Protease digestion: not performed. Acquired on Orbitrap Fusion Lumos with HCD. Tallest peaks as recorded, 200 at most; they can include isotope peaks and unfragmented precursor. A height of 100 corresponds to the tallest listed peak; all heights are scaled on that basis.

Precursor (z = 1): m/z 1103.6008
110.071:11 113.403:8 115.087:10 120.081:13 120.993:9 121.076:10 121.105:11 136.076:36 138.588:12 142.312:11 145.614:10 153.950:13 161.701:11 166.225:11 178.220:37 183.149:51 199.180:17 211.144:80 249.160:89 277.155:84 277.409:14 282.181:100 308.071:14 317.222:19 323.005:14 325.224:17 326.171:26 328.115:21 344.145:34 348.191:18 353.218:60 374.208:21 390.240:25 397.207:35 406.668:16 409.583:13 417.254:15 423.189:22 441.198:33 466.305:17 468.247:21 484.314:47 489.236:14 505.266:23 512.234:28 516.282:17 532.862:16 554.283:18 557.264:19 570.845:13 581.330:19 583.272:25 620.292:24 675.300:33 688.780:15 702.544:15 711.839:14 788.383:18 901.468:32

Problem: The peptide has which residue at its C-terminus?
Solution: L/I (leucine or isoleucine).

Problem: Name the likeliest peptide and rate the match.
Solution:
- YLLDDPLAAL	confident, 98%

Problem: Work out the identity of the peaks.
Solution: 484.31 (y5); 277.16 (b2); 390.24 (b3); 505.27 (b4); 620.29 (b5); 901.47 (b8); 581.33 (y6-H2O); 249.16 (a2); 282.18 (internal PLA); 326.17 (internal DPL); 328.12 (internal DDP); 344.15 (internal LDD); 353.22 (internal PLAA); 397.21 (internal DPLA); 441.20 (internal LDDP); 136.08 (imm. Y)

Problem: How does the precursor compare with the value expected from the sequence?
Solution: +2.3 ppm, based on a calculated m/z of 1103.5983.